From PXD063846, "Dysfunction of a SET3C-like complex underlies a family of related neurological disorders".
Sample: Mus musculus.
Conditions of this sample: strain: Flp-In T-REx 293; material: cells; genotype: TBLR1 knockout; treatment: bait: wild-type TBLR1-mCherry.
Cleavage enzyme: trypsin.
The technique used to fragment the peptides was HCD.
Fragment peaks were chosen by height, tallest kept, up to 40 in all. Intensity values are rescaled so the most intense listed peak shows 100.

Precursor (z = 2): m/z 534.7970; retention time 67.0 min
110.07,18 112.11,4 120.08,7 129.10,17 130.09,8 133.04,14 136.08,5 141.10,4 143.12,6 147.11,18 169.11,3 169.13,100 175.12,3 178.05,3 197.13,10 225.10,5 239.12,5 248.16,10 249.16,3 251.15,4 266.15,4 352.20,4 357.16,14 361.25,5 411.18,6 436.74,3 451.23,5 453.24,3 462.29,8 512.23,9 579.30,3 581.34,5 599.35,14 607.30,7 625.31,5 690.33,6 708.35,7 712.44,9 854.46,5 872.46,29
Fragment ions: 147.11 [y1] | 248.16 [y2] | 361.25 [y3] | 462.29 [y4] | 599.35 [y5] | 712.44 [y6] | 872.46 [y7] | 436.74 [y7^2] | 197.13 [b2] | 357.16 [b3] | 607.30 [b5] | 708.35 [b6] | 129.10 [y1-H2O] | 130.09 [y1-NH3] | 581.34 [y5-H2O] | 854.46 [y7-H2O] | 690.33 [b6-H2O] | 169.13 [a2] | 239.12 [internal-HT] | 251.15 [internal-IH] | 352.20 [internal-IHT] | 411.18 [internal-C[Carbamidomethyl]IH] | 512.23 [internal-C[Carbamidomethyl]IHT] | 110.07 [Imm-H] | 133.04 [Imm-C(cam)]
Peptide call: [Delta:H(2)C(2)]-GIC[Carbamidomethyl]IHTLTK
Estimated confidence: 0.90
Also possible: none in contention
Mods: an acetaldehyde adduct on the N-terminus and carbamidomethylation on C3 | Monoisotopic mass: 1067.5798 Da | Error: -0.3 ppm | Bonds covered: 7 of 8 | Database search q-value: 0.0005 | From protein: F-box-like/WD repeat-containing protein TBL1XR1 (Tbl1xr1, Q8BHJ5) | Protein positions: 432-440 | Protein's organism: Mus musculus | Observed mass: 1067.579 Da | Order taken from the database: G1-I2